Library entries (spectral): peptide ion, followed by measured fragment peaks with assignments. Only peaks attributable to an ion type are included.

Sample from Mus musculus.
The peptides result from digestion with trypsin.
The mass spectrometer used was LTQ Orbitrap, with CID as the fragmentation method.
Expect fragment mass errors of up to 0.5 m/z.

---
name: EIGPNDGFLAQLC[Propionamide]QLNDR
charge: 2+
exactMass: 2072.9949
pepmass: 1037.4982
m_z: [517.39,608.35,626.32,645.45,665.34,812.45,813.52,819.47,820.55,888.25,916.75,932.55,933.54,1014.53,1043.59,1060.60,1061.58,1131.59,1132.67,1142.77,1237.70,1238.77,1244.64,1245.75,1255.64,1391.87,1448.74,1449.68,1563.87]
int: [0.077,0.056,0.059,0.183,0.106,0.213,0.140,0.399,0.164,0.284,1.000,0.386,0.159,0.084,0.058,0.450,0.182,0.427,0.334,0.065,0.159,0.099,0.372,0.196,0.130,0.060,0.233,0.111,0.056]
ion: ["y4","b6-H2O","b6","y5","b7-H2O","b8-H2O","b8-H2O M+1","y6","y6 M+1","y15(2+)","y16(2+)","y7","y7 M+1","b10","y8-NH3","y8","y8 M+1","y9","y9 M+1","b11","b12-H2O","b12-H2O M+1","y10","y10 M+1","b12","y11","y12","y12 M+1","y13"]
Assignment confidence: 90%

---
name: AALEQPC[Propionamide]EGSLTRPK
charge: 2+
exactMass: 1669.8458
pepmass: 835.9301
m_z: [385.32,400.31,513.36,514.27,580.07,614.41,635.22,643.98,701.66,708.64,758.48,759.57,765.07,800.64,827.24,887.59,913.52,1061.62,1140.70,1141.61,1158.60,1159.64,1269.66,1286.79,1287.73,1427.64,1428.67]
int: [0.034,0.032,0.086,0.032,0.132,0.052,0.433,0.170,0.040,0.117,0.187,0.110,0.293,0.101,0.303,0.081,0.055,0.040,0.052,0.076,1.000,0.603,0.063,0.068,0.049,0.075,0.050]
ion: ["b4","y3","b5","b5 M+1","y10(2+)","y5","y11-H2O(2+)","y11(2+)","y6","y12(2+)","y7","y7 M+1","y13(2+)","y14(2+)","precursor-H2O(2+)","y8","b8","y9","y10-H2O","y10-NH3","y10","y10 M+1","y11-NH3","y11","y11 M+1","b13","b13 M+1"]
Assignment confidence: 90%